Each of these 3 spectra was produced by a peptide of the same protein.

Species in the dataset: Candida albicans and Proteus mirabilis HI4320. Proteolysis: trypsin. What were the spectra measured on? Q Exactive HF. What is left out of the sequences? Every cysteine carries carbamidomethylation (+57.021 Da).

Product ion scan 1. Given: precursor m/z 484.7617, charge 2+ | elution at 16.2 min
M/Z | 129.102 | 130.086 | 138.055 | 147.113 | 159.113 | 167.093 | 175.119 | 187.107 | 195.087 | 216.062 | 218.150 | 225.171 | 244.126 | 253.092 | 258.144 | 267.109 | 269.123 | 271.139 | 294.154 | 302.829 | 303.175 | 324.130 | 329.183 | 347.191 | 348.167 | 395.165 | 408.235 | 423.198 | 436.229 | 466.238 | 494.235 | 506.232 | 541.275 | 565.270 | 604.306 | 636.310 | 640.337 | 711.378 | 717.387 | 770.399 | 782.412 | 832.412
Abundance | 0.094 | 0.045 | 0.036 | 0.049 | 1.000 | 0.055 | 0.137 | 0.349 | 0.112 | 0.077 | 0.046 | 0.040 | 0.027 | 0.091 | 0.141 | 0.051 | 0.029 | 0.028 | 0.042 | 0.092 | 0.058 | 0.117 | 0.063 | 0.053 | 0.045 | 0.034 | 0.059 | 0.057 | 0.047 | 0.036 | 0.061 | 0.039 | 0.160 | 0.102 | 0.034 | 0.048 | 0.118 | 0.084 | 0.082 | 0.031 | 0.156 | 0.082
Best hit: SVAAVGHEAK (prob. 99%)
Peak assignments: y1-H2O = 129.102, y1-NH3 = 130.086, y1 = 147.113, a2 = 159.113, int. GH-CO = 167.093, b2 = 187.107, int. GH = 195.087, y2 = 218.150, b3 = 258.144, int. HE = 267.109, y5^2+ = 271.139, int. VGH = 294.154, int. GHE = 324.130, b4 = 329.183, y3 = 347.191, int. GHEA = 395.165, int. VGHE = 423.198, y4-H2O = 466.238, y5 = 541.275, y6 = 640.337, y7 = 711.378, y8 = 782.412

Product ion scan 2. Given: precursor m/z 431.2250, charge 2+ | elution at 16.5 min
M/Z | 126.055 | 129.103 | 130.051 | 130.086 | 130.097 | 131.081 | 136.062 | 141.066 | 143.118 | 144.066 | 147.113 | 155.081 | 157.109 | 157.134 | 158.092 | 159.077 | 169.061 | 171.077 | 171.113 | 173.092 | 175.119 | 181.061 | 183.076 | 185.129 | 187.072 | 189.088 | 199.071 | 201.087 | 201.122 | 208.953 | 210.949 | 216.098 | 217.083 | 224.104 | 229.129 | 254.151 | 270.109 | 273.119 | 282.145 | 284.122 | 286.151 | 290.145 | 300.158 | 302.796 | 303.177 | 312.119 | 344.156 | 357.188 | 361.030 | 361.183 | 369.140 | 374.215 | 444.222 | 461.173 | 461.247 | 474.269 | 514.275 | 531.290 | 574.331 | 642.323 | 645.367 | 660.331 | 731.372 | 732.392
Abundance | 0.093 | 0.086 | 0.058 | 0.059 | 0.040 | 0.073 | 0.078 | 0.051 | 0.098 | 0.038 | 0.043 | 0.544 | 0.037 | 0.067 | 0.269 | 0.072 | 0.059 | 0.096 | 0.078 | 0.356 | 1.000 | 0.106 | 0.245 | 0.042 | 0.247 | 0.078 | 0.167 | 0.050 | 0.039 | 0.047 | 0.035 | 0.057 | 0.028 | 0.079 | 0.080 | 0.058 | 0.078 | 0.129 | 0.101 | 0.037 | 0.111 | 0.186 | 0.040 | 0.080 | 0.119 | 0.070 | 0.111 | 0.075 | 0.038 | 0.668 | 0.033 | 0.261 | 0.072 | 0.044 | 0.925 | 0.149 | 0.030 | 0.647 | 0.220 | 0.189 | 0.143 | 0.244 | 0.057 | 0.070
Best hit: ESALSAGAR (prob. 99%)
Peak assignments: y1-H2O = 157.109, y1-NH3 = 158.092, y1 = 175.119, a2 = 189.088, b2-H2O = 199.071, int. SAG = 216.098, b2 = 217.083, y2-NH3 = 229.129, b3-H2O = 270.109, y3-NH3 = 286.151, y3 = 303.177, y4-NH3 = 357.188, y4 = 374.215, y5-NH3 = 444.222, y5 = 461.247, y6 = 574.331, y7 = 645.367
Likely also present: EAEGLADR (2+, m/z 430.71): b2 = 201.087, y2 = 290.145, y3 = 361.183, y4 = 474.269, y5 = 531.290, y6 = 660.331, y7 = 731.372

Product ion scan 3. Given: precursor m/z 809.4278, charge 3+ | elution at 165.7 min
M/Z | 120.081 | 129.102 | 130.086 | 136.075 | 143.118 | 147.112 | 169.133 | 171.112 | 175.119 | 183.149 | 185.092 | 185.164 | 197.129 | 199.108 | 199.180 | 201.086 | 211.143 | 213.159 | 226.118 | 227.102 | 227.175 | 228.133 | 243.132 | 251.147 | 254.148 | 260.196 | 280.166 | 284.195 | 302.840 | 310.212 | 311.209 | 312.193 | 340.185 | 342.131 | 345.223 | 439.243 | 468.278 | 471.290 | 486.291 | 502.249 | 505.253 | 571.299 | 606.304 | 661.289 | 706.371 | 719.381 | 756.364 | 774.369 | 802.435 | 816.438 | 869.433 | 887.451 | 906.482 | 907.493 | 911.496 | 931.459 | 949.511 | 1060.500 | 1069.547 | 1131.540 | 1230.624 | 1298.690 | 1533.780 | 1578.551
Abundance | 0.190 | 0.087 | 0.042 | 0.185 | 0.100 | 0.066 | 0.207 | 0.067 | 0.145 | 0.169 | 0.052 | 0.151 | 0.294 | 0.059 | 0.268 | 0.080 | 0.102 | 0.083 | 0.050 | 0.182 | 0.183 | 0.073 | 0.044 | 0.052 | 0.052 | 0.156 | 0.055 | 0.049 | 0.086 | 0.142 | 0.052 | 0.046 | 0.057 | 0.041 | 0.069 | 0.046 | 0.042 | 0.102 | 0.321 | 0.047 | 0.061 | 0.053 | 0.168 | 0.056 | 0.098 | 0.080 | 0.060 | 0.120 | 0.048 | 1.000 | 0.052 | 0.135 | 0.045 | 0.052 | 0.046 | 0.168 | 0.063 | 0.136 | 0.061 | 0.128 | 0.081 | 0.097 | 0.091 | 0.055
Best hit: LLMEETGIPVIVAEDPLTCVAR (prob. 99%)
Peak assignments: y1 = 175.119, a2 = 199.180, b2 = 227.175, int. IVA = 284.195, int. IPV = 310.212, int. PLT = 312.193, int. EDP = 342.131, y3 = 345.223, y4 = 505.253, y5 = 606.304, y6 = 719.381, b7-H2O = 756.364, b7 = 774.369, y7 = 816.438, b8-H2O = 869.433, b8 = 887.451, y8 = 931.459, y9 = 1060.500, y10 = 1131.540, y11 = 1230.624

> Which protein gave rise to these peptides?
Cell shape-determining protein MreB (mreB, B4EX30, Proteus mirabilis).

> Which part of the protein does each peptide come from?
SVAAVGHEAK (51-60), ESALSAGAR (128-136), LLMEETGIPVIVAEDPLTCVAR (306-327).

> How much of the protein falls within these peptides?
41/347 residues (12%).